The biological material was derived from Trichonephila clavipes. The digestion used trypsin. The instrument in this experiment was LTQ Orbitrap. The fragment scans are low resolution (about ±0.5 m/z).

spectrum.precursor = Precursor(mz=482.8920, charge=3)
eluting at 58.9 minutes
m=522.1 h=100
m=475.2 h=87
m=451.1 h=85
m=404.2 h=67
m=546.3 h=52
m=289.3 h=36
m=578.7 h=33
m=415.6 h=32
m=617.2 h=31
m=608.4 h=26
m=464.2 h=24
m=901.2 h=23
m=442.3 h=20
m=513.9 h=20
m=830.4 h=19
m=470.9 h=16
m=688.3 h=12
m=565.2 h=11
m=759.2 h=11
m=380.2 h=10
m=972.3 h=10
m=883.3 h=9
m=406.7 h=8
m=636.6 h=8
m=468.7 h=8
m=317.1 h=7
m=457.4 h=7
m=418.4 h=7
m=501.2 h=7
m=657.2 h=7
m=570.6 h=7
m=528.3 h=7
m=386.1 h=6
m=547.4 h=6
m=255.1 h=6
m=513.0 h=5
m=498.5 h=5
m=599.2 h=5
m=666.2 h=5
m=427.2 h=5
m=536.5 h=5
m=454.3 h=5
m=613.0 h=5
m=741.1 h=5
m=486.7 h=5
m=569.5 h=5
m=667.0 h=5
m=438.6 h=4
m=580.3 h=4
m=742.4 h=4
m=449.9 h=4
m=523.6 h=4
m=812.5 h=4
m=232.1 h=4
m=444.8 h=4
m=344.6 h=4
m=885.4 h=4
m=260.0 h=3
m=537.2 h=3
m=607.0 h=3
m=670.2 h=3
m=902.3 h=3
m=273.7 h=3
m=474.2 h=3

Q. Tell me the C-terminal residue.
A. It is arginine (R).

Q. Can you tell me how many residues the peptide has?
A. Number of residues: 18.

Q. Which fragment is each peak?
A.
m/z 232.1: y(2)
m/z 289.3: y(3)
m/z 404.2: y(4)
m/z 475.2: y(5)
m/z 546.3: y(6)
m/z 608.4: b(16)^2
m/z 636.6: b(17)^2
m/z 380.2: y(9)^2 or b(10)^2
m/z 406.7: b(11)-H2O^2 or y(10)-H2O^2
m/z 415.6: y(10)^2 or b(11)^2
m/z 442.3: b(12)-H2O^2 or y(11)-H2O^2
m/z 451.1: y(11)^2 or b(12)^2
m/z 522.1: y(13)^2 or b(14)^2
m/z 617.2: y(7) or b(8)
m/z 688.3: y(8) or b(9)
m/z 759.2: b(10) or y(9)
m/z 830.4: y(10) or b(11)
m/z 883.3: b(12)-H2O or y(11)-H2O
m/z 901.2: b(12) or y(11)
m/z 972.3: b(13) or y(12)
m/z 547.4: y(6) M+1

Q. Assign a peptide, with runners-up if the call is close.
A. GGSSDAAAAAAAAADGGR (high, 99%)

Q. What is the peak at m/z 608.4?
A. The peak at m/z 608.4 comes from b(16)^2, that is, the first 16 residues (GGSSDAAAAAAAAADG), charge 2+.